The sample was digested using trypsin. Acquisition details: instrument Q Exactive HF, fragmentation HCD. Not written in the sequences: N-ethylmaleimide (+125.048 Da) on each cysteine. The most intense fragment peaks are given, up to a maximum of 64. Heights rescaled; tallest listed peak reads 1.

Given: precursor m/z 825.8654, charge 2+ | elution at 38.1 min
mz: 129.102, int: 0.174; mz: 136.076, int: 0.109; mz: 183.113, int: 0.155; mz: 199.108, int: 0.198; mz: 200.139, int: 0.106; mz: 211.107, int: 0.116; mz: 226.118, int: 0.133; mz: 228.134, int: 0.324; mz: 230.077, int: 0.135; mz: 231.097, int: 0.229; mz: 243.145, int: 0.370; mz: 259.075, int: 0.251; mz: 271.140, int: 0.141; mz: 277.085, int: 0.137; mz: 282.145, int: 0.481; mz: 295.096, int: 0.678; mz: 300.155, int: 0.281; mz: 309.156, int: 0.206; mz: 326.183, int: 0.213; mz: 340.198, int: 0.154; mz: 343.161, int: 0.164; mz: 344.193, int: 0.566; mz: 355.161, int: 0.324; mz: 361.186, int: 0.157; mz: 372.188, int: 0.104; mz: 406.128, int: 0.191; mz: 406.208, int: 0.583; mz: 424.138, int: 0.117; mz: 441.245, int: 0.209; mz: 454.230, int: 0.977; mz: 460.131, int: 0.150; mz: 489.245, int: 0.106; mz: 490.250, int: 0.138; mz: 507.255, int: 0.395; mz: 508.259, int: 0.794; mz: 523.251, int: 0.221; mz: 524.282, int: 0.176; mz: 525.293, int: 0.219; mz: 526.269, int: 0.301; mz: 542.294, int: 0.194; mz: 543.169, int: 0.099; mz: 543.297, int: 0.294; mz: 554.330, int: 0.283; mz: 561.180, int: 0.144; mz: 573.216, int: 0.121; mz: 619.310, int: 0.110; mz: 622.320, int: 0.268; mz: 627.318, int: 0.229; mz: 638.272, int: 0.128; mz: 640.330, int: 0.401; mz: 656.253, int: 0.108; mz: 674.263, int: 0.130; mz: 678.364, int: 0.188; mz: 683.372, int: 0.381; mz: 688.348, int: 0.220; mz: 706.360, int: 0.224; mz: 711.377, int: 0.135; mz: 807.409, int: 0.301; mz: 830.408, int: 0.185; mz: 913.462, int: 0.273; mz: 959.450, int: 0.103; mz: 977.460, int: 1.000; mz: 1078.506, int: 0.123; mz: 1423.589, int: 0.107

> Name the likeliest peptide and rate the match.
{"INDDDTPK[GG]TLEM[Oxidation]E": 0.99}

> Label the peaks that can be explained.
295.096  y2
424.138  y3
638.272  y5
977.460  y7
1078.506  y8
1423.589  y11
228.134  b2
343.161  b3
573.216  b5
674.263  b6
231.097  y2-CH4SO
277.085  y2-H2O
406.128  y3-H2O
913.462  y7-CH4SO
959.450  y7-H2O
211.107  b2-NH3
656.253  b6-H2O
200.139  a2
441.245  internal-TPK[GG]
460.131  internal-NDDD
542.294  internal-TPK[GG]T
554.330  internal-PK[GG]TL
683.372  internal-PK[GG]TLE
830.408  internal-PK[GG]TLEM[Oxidation]

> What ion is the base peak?
The signal at m/z 977.460 corresponds to y7, namely the last 7 residues (PKTLEME), charge 1+.